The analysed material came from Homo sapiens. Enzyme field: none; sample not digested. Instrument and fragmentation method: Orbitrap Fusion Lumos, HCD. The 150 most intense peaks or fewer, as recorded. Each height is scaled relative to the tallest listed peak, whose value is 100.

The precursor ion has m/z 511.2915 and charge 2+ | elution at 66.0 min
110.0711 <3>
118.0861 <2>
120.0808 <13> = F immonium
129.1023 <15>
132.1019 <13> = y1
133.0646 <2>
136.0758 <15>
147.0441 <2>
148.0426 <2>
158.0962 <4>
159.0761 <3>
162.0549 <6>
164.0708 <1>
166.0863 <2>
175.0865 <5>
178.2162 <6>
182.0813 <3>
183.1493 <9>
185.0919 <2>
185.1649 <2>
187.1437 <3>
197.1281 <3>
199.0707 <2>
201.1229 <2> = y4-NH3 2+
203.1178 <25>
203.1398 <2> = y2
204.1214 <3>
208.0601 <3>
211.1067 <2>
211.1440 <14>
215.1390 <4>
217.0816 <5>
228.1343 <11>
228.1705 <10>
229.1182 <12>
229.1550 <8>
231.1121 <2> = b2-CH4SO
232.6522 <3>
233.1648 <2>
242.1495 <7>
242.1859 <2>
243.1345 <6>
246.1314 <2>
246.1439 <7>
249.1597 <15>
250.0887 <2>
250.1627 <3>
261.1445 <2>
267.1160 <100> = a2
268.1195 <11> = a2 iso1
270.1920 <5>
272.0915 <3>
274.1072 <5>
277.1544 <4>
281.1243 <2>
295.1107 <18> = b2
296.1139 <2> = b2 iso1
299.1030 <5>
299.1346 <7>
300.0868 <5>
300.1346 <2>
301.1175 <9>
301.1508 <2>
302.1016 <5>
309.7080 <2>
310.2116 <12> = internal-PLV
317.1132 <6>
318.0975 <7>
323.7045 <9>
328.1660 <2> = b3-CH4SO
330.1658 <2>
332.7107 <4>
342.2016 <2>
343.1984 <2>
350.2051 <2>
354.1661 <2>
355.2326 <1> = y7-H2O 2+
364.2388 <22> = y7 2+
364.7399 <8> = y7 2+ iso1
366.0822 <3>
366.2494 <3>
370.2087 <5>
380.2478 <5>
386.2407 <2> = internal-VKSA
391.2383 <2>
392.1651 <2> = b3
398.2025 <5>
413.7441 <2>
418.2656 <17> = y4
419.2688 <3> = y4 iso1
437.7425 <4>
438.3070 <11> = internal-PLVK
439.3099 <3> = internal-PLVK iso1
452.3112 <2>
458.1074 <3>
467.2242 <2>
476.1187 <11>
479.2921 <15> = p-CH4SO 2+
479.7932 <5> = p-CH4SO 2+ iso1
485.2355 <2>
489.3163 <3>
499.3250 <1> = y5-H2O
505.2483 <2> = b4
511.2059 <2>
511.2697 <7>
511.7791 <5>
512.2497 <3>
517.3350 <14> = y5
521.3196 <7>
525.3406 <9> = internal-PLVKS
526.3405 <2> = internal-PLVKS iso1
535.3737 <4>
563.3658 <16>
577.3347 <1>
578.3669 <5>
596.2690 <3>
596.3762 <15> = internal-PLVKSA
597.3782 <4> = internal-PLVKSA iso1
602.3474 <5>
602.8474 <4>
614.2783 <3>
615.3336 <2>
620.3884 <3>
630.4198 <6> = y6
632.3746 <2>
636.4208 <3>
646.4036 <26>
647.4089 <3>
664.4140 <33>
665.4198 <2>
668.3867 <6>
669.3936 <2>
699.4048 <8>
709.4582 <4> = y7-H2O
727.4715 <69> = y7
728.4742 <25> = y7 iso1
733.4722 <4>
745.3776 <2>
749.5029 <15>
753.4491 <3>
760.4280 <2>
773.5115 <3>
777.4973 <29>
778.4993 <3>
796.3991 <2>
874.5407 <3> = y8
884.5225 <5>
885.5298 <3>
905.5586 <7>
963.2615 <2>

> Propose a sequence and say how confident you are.
M[Oxidation]FPLVKSAL
Match probability: 99%